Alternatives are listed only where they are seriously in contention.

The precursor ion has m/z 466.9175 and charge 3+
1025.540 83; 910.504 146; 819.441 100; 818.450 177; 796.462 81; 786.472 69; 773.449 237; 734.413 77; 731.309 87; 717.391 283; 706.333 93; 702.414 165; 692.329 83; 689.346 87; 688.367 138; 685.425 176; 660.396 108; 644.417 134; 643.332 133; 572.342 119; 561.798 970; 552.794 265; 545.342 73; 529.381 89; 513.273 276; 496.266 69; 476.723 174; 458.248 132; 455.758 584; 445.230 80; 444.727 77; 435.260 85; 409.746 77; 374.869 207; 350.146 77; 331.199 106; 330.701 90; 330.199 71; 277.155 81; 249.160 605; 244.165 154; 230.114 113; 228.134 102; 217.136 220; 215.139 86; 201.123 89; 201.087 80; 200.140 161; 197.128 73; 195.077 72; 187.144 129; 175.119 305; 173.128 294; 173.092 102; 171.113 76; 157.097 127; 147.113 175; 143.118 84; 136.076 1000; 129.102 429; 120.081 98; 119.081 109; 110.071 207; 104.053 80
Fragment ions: 175.12 (y1), 529.38 (y4), 644.42 (y5), 773.45 (y6), 910.50 (y7), 455.76 (y7(2+)), 1025.54 (y8), 513.27 (y8(2+)), 561.80 (y9(2+)), 374.87 (y9(3+)), 643.33 (y10(2+)), 277.16 (b2), 200.14 (y3-17(2+)), 552.79 (y9-18(2+)), 249.16 (a2), 350.15 (internal PDH), 110.07 (immonium H), 136.08 (immonium Y)
Ranked matches: {"LYPDHEDLLKR": "very strong, 99%"}
Modifications: none
Chemical formula: C63H99N17O19
Share of listed intensity explained: 50%
Neutral mass: 1397.731 Da
Likely interfering peptide: M(+15.99)TIQLSPK/2 at m/z 467.26, with 147.11 (y1), 244.17 (y2), 331.20 (y3), 572.34 (y5), 685.43 (y6), 786.47 (y7)

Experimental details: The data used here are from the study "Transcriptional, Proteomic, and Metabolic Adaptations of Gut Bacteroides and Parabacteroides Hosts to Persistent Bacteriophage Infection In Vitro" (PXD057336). Proteolysis was carried out with trypsin. The spectra come from Orbitrap Exploris 480, and fragmentation was by HCD.